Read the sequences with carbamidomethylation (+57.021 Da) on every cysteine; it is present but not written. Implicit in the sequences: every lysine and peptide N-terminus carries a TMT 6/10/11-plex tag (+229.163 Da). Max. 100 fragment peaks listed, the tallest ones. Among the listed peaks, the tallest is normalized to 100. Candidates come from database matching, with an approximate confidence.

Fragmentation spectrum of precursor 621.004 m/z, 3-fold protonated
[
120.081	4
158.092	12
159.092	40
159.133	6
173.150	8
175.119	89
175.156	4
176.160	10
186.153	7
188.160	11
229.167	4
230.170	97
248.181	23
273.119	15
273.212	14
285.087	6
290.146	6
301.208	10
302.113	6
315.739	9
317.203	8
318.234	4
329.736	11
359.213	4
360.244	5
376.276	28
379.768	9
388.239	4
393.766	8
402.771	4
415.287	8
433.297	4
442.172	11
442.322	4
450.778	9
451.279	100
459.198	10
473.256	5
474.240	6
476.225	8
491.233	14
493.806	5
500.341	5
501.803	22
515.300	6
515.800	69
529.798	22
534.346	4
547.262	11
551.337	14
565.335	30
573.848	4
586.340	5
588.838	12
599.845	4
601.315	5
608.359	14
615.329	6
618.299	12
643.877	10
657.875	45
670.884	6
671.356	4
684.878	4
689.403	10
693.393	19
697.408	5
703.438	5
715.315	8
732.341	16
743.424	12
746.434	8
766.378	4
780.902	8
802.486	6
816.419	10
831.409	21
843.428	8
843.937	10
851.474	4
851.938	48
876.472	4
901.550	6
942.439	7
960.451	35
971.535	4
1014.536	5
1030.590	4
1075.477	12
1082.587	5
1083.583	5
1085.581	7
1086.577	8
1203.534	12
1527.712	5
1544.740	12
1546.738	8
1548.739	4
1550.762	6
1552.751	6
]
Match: AKQDEVNAAWDR
Conf.: 99%
Source protein: Spectrin alpha chain, erythrocytic 1 (Spta1, D4A678); Neutral mass: 1859.990 Da
Labelled peaks: 158.092 y1-17, 159.092 imm W, 175.119 y1, 230.170 intact tag, 273.119 y2-17, 273.212 a1, 290.146 y2, 301.208 b1, 302.113 internal WD, 329.736 b2^2, 393.766 b3^2, 451.279 b4^2, 459.198 y3-17, 476.225 y3, 515.800 b5^2, 547.262 y4, 565.335 b6^2, 615.329 p-17^3, 618.299 y5, 657.875 b8^2, 684.878 b9-17^2, 693.393 b9^2, 715.315 y6-17, 732.341 y6, 780.902 y11^2, 831.409 y7, 901.550 b4, 942.439 y8-18, 960.451 y8, 1030.590 b5, 1075.477 y9, 1203.534 y10

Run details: The biological material was derived from Rattus norvegicus. Experimental condition: material: whole brain. Digestion protease: trypsin. Setup: Orbitrap Fusion, HCD.